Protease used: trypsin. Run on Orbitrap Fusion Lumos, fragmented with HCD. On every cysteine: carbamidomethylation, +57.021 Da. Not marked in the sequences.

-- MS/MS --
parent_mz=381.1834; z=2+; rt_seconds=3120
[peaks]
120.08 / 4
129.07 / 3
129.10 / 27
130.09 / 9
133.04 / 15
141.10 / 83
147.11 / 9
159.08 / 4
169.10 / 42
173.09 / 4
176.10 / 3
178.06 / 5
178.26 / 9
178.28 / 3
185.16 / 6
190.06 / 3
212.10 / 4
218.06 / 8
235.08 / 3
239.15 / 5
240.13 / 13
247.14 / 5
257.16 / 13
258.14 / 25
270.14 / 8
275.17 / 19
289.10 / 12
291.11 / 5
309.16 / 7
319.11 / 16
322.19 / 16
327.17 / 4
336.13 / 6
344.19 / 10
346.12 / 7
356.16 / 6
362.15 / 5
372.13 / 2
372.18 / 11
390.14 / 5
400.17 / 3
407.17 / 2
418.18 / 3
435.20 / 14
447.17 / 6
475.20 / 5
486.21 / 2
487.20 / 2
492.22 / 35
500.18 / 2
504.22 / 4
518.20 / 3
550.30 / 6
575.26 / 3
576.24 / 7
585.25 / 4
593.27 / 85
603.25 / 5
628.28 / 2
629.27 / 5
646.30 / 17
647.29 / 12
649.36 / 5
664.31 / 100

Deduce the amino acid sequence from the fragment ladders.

Precursor (2+) at m/z 381.1834: neutral mass 760.352 Da.

We read the y series from the C-terminus, starting from water plus a proton (19.018):
y1 147.11: +128.09 = K
y2 275.17: +128.06 = Q
y3 435.20: +160.03 = C(+57.02)
y4 492.22: +57.02 = G
y5 593.27: +101.05 = T
y6 664.31: +71.04 = A
How far from the last y ion to MH+? 97.05 = P

b ions in order from the N-terminus, measured from a proton (1.007):
b2 169.10: +168.09 = possibly A + P (order not shown)
b3 270.14: +101.04 = T
b4 327.17: +57.03 = G
b5 487.20: +160.03 = C(+57.02)
From the end of the b ladder to the whole peptide (MH+, less water): 256.15 = possibly K + Q (order not shown)

PATGCQK is the matched peptide, and its calculated mass is 760.354 Da.

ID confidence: 0.99
Fragment ions: y6 664.31, y5 593.27, a2 141.10, b2 169.10, y4 492.22, y1-H2O 129.10, y2-NH3 258.14, y2 275.17, y6-H2O 646.30, TGC internal 319.11, imm C(cam) 133.04, y3 435.20, y2-H2O 257.16, CQ internal 289.10, y6-NH3 647.29, precursor-H2O++ 372.18, y1 147.11, y1-NH3 130.09, GC internal 218.06, b3 270.14, GCQ internal 346.12, y5-NH3 576.24, b4-H2O 309.16, TGCQ internal 447.17, ATGC internal 390.14, y4-NH3 475.20, b4 327.17, TG internal 159.08, AT internal 173.09, y3-NH3 418.18, y5-H2O 575.26, GC-CO internal 190.06, b5 487.20